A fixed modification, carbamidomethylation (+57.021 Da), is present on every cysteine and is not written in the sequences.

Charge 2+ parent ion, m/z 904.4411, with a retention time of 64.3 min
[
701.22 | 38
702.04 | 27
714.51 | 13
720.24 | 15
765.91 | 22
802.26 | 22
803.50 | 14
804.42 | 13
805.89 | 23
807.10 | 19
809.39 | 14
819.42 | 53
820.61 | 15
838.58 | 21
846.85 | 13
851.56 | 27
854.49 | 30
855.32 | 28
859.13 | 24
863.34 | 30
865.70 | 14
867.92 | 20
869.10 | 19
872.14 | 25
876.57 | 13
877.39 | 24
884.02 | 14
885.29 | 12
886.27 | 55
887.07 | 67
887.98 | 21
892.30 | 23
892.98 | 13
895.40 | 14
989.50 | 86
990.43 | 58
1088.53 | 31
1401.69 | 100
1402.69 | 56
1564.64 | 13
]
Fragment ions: 701.22: y(13)(2+), 720.24: b(6), 765.91: y(14)(2+), 802.26: b(7)-NH3, 819.42: b(7), 820.61: b(7) isotope, 838.58: y(15)-H2O(2+), 892.30: y(8), 895.40: parent-H2O(2+), 989.50: y(9), 990.43: y(9) isotope, 1088.53: y(10), 1401.69: y(13), 1402.69: y(13) isotope, 1564.64: b(14)
Ranking: {"NYEPSEVPFDISSVPK": "90%"}
Calculated monoisotopic mass: 1806.8676 Da
Precursor mass error: +0.0 ppm
Order not fixed by the main ion series: N1-Y2, P4-E6, F9-V14, P15-K16

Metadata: The proteins underwent trypsin digestion. Tandem mass spectra were obtained by CID. Fragment m/z values are accurate only to about 0.5.